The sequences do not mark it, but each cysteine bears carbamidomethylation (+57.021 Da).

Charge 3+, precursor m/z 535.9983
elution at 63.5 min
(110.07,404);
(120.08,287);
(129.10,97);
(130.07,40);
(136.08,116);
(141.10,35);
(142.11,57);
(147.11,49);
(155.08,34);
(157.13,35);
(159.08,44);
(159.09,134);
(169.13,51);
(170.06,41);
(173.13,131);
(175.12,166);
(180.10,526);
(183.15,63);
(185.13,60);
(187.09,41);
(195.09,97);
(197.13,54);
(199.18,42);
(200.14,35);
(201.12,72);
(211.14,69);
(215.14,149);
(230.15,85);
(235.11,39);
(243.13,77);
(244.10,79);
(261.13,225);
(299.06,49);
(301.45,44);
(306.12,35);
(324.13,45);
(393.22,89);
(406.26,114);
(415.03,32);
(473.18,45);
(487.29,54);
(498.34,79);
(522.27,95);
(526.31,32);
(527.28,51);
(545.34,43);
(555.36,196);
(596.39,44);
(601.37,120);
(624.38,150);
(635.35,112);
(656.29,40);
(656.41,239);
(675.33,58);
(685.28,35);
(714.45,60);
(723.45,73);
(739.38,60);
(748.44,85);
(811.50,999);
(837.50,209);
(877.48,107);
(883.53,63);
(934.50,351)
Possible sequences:
1. ALRPSVVNITGPLIR (0.99)
Mods: none
Mass error: +0.3 ppm
Matched intensity: 18%
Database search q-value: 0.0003
Source protein: Stalled ribosome sensor GCN1 (gcn1, A0AC58G8S1)
Residues: 2294-2308
Specificity: one end was not made by the enzyme
Peak labels:
| m/z | ion |
|---|---|
| 157.13 | a2 |
| 175.12 | y1 |
| 185.13 | b2 |
| 498.34 | y4 |
| 526.31 | b10(2+) |
| 555.36 | y5 |
| 624.38 | b6 |
| 656.41 | y6 |
| 723.45 | b7 |
| 837.50 | b8 |
| 883.53 | y8 |

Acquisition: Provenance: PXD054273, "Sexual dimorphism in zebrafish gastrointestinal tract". The specimen is from Danio rerio. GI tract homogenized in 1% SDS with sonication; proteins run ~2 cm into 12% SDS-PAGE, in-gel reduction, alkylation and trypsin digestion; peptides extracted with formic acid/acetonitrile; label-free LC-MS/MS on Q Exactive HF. Sample conditions: material: gastrointestinal tract. The proteins had been digested by trypsin. Note that the data were acquired on Q Exactive HF with HCD fragmentation.